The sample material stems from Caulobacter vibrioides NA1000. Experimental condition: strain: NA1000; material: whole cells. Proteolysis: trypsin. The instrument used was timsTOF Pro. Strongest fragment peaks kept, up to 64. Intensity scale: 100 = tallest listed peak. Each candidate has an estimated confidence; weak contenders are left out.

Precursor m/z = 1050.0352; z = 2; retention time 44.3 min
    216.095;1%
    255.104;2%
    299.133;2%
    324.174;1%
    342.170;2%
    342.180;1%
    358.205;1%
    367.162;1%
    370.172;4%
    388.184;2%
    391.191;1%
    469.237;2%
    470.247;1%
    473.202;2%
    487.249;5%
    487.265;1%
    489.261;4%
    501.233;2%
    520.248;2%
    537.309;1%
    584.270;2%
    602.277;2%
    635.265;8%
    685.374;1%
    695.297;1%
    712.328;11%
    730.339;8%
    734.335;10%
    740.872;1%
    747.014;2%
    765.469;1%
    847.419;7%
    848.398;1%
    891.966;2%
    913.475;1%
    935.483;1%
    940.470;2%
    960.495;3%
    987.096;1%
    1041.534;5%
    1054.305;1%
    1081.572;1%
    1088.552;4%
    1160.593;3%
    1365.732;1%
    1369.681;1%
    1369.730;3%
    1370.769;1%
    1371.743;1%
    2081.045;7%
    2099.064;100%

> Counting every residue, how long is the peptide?
The peptide is 20 residues long.

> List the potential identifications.
TGASAVDQPLAQLIVDETDR, 0.99

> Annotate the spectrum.
- b4-H2O, 299.133
- b5-H2O, 370.172
- b5, 388.184
- y3, 391.191
- b6-H2O, 469.237
- b6, 487.249
- b7-H2O, 584.270
- b7, 602.277
- y5, 635.265
- y12²⁺, 685.374
- b8-H2O, 712.328
- b8, 730.339
- y6, 734.335
- y13-NH3²⁺, 740.872
- y7, 847.419
- y16²⁺, 891.966
- y17²⁺, 935.483
- b10, 940.470
- y8, 960.495
- prec-NH3²⁺, 1041.534
- y9, 1088.552
- b14, 1365.732
- y12, 1369.730
- prec, 2099.064

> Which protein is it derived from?
histidine kinase (CCNA_01814, A0A0H3C7H1), residues 164 to 183.